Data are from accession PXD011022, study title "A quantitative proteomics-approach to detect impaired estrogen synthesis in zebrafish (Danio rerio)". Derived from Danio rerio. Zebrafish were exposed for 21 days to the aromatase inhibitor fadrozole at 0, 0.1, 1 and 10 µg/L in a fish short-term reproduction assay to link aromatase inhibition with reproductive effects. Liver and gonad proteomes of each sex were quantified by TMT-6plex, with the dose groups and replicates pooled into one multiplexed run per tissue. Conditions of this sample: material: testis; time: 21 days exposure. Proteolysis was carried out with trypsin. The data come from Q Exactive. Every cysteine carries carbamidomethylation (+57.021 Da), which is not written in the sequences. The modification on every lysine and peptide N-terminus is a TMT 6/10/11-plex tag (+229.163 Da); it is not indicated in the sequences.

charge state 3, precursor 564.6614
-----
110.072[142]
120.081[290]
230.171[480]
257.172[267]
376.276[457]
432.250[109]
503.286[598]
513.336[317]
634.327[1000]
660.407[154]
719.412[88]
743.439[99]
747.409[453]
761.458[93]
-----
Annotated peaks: 110.072 is imm(H), 120.081 is imm(F), 230.171 is cleaved tag, 257.172 is y(2)^2+, 376.276 is y(1), 432.250 is b(2), 503.286 is b(3), 513.336 is y(2), 634.327 is b(4), 660.407 is y(3), 719.412 is a(5), 743.439 is y(4)-18, 747.409 is b(5), 761.458 is y(4)
Peptide matches:
#1 AMAMLIATFHK	0.99
Modified residues: only the fixed ones | Formula: C72[13C]8H132N16[15N]2O17S2 | Theoretical neutral mass: 1690.9668 Da